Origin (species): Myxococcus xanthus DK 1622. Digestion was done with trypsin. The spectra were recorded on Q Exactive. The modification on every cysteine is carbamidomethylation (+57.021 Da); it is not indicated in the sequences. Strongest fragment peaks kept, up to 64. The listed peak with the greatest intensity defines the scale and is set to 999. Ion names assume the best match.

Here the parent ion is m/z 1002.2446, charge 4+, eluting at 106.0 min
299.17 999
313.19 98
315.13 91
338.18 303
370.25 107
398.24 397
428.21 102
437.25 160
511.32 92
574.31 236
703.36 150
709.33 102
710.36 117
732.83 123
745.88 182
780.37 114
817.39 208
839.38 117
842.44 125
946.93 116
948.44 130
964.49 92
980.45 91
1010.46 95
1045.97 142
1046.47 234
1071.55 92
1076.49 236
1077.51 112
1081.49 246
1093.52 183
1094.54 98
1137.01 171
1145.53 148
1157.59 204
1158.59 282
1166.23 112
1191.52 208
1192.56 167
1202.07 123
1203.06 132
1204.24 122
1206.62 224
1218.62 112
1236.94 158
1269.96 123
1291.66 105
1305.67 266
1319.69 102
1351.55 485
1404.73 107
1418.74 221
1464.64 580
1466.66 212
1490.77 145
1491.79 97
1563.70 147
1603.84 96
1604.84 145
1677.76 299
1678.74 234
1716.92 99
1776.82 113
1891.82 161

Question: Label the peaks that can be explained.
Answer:
338.18,y_2
437.25,y_3
574.31,y_4
703.36,y_5
817.39,y_6
948.44,y_7
1076.49,y_8
1191.52,y_9
1351.55,y_10
1464.64,y_11
732.83,y_11++
1563.70,y_12
1677.76,y_13
839.38,y_13++
1776.82,y_14
1891.82,y_15
1010.46,y_16++
1045.97,y_17++
1081.49,y_18++
1145.53,y_19++
1202.07,y_20++
299.17,b_3
398.24,b_4
511.32,b_5
710.36,b_15++
1490.77,b_16
745.88,b_16++
1603.84,b_17
1716.92,b_18
1137.01,y_19-NH3++
1319.69,b_27-NH3++
370.25,a_4
313.19,internal IQA
315.13,internal AQD
428.21,internal DVNV
1046.47,y_17++ M+1
1604.84,b_17 M+1

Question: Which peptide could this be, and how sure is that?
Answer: AQVVIEAGGIHSGEAALIQAAQDVNVLCDQMNEHVYR, confident

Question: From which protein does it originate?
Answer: Agmatinase (MXAN_4431, Q1D421), residues 95 to 131.